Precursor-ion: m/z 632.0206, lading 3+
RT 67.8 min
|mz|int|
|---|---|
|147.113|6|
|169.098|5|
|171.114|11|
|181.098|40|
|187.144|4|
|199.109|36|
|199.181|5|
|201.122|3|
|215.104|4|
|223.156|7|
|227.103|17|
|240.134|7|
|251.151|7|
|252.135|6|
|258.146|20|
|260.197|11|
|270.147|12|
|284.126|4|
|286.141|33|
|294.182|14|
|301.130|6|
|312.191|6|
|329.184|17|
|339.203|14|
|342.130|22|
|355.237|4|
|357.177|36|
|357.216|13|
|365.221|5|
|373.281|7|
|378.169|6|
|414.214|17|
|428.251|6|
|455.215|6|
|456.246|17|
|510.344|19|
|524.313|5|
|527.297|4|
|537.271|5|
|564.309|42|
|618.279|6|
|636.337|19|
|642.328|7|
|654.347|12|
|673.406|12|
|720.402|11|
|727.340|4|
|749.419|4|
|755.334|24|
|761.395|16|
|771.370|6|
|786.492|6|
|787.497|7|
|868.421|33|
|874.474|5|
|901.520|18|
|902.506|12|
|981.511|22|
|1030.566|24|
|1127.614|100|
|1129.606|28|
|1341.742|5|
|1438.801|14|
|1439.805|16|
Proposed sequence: VN(deam)GLAPTIPEDLYHLIK
How sure: 98%
Modified residues: deamidation on N2
Elemental formula: C88H140N20O26
Theoretical neutral mass: 1893.0248 Da
Precursor mass error: +8.0 ppm
Matched intensity: 62%
Cleavages seen: 13 of 16
Protein: Small ribosomal subunit protein uS15 (rps13, Q54PH8)
Species: Dictyostelium discoideum
Neutral mass: 1893.040 Da
Stretches of unproven order: V1-N2, G3-A5
Annotation:
y1+ +K	147.113
y2+ +I	260.197
y3+ +L	373.281
y3++	187.144
y4+ +H	510.344
y5+ +Y	673.406
y6+ +L	786.492
y7+ +D	901.520
y8+ +E	1030.566
y9+ +P	1127.614
y9++	564.309
y11+ +TI	1341.742
y12+ +P	1438.801
b2+ +VN(deam)	215.104
b5+ +GLA	456.246
b7+ +PT	654.347
b14++	761.395
b16++ +LI	874.474
b7-H2O+	636.337
b8-H2O+	749.419
a5+	428.251
int. APT-H2O	252.135
int. APT	270.147
int. N(deam)GL	286.141
int. PTI-H2O	294.182
int. PTI	312.191
int. GLAP	339.203
int. PED	342.130
int. N(deam)GLA	357.177
int. LYH	414.214
int. IPED	455.215
int. LYHL	527.297
int. PEDLY	618.279
int. PEDLYH	755.334
y12+ iso1	1439.805

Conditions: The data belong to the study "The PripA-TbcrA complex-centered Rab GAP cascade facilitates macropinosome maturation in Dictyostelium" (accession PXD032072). The biological material was derived from Dictyostelium discoideum. The protease used was trypsin. Instrument used: Q Exactive. Fragmentation used: HCD.